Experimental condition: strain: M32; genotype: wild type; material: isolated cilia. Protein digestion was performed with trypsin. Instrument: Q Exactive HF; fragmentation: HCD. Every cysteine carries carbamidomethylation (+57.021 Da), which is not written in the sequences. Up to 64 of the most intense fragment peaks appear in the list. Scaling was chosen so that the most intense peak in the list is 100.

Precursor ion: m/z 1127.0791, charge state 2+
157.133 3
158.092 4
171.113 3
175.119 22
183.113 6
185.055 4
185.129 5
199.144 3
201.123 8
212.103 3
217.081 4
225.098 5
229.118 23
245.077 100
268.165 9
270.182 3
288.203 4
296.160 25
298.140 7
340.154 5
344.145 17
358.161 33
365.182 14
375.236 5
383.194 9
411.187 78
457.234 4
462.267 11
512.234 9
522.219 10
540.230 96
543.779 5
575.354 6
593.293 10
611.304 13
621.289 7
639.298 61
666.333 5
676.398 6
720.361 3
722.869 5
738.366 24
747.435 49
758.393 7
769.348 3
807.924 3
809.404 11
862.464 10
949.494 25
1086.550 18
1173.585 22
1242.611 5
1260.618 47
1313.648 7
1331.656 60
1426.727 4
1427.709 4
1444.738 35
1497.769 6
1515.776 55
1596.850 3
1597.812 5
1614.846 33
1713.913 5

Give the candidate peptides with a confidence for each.
1. (pyro)-QALDEVVALASSHSDATLSSLR: 99%

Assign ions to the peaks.
175.119 is y1 | 288.203 is y2 | 375.236 is y3 | 462.267 is y4 | 575.354 is y5 | 676.398 is y6 | 747.435 is y7 | 862.464 is y8 | 949.494 is y9 | 1086.550 is y10 | 1173.585 is y11 | 1260.618 is y12 | 1331.656 is y13 | 666.333 is y13^2 | 1444.738 is y14 | 722.869 is y14^2 | 1515.776 is y15 | 758.393 is y15^2 | 1614.846 is y16 | 807.924 is y16^2 | 1713.913 is y17 | 296.160 is b3 | 411.187 is b4 | 540.230 is b5 | 639.298 is b6 | 738.366 is b7 | 809.404 is b8 | 158.092 is y1-NH3 | 1242.611 is y12-H2O | 1313.648 is y13-H2O | 1426.727 is y14-H2O | 1427.709 is y14-NH3 | 1497.769 is y15-H2O | 1597.812 is y16-NH3 | 522.219 is b5-H2O | 621.289 is b6-H2O | 720.361 is b7-H2O | 268.165 is a3 | 383.194 is a4 | 512.234 is a5 | 611.304 is a6 | 157.133 is internal-AL-CO | 171.113 is internal-VA | 183.113 is internal-LS-H2O | 185.129 is internal-AL | 199.144 is internal-VV | 201.123 is internal-LS | 217.081 is internal-DE-CO | 225.098 is internal-SH | 229.118 is internal-LD | 245.077 is internal-DE | 270.182 is internal-VVA | 344.145 is internal-DEV | 358.161 is internal-LDE

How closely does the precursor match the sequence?
theoretical_mz=1127.0715; error=+6.7 ppm.

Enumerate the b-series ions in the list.
b3, b4, b5, b6, b7 and b8.